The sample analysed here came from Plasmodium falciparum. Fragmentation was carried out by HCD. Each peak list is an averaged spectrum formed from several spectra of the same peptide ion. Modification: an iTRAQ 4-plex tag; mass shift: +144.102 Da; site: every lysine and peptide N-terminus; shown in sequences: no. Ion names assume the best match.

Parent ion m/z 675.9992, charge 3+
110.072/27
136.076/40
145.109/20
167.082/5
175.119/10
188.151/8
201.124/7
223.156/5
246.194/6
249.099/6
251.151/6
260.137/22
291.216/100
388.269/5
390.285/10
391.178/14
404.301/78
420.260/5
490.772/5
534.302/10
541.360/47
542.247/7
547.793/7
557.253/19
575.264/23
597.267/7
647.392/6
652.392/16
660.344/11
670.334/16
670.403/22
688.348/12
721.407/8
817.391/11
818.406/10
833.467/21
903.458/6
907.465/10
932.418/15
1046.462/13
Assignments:
y1 +K	291.216
y2 +L	404.301
y3 +H	541.360
y4 +E	670.403
y5 +Y	833.467
y6^2 +F	490.772
y7^2 +N	547.793
y12^2	818.406
b1 +D	260.137
b2 +M	391.178
b4 +PS	575.264
b5 +L	688.348
b6 +E	817.391
b7 +D	932.418
b8 +N	1046.462
y4-H2O	652.392
b4-H2O	557.253
a5	660.344
internal-SL	201.124
internal-HL-CO	223.156
internal-HL	251.151
internal-PSLED	542.247
Imm-H	110.072
Imm-Y	136.076
cleaved tag	145.109
Possible peptides:
  DMPSLEDNFYEHLK (prob. 0.99)
Molecular formula: C85[13C]6H136N20[15N]2O28S
Monoisotopic mass: 2024.9757 Da
Explained intensity: 83%
Backbone bonds with an ion: 12 of 13